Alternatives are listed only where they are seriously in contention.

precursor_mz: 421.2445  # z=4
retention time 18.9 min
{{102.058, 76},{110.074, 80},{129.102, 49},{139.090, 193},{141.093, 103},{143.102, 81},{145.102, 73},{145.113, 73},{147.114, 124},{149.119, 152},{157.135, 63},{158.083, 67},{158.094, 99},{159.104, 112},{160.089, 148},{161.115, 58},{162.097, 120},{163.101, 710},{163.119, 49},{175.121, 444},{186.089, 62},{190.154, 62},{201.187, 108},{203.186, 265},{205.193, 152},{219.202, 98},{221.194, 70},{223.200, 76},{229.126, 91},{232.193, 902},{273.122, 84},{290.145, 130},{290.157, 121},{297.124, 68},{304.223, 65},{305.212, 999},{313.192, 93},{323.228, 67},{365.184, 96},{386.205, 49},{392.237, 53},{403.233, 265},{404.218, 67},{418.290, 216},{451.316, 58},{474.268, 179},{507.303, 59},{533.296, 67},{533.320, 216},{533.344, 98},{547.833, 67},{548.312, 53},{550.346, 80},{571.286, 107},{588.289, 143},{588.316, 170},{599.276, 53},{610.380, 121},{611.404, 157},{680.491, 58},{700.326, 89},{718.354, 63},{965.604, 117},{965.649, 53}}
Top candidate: [iTRAQ8plex]-LDK[iTRAQ8plex]ENALDR [possible, 50%] / [iTRAQ8plex]-LDK[iTRAQ8plex]ENAIDR [possible, 50%]
Leucine and isoleucine cannot be told apart here.
Neutral mass: 1680.949 Da
Peaks accounted for under the best match:
y1: 175.121
y2: 290.145
y3: 403.233
y4: 474.268
y5: 588.316
b1: 418.290
b2: 533.320
b4++: 547.833
y1-NH3: 158.094
y2-NH3: 273.122
y3-NH3: 386.205
y4-NH3++: 229.126
y5-NH3: 571.286
y6-NH3: 700.326
whole tag: 305.212

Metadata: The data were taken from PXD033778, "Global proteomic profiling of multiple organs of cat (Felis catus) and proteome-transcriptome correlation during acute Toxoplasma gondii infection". The sample was taken from Felis catus. The sample: time: 7 days post-infection. The sample was digested using trypsin. Data acquired on TripleTOF 5600.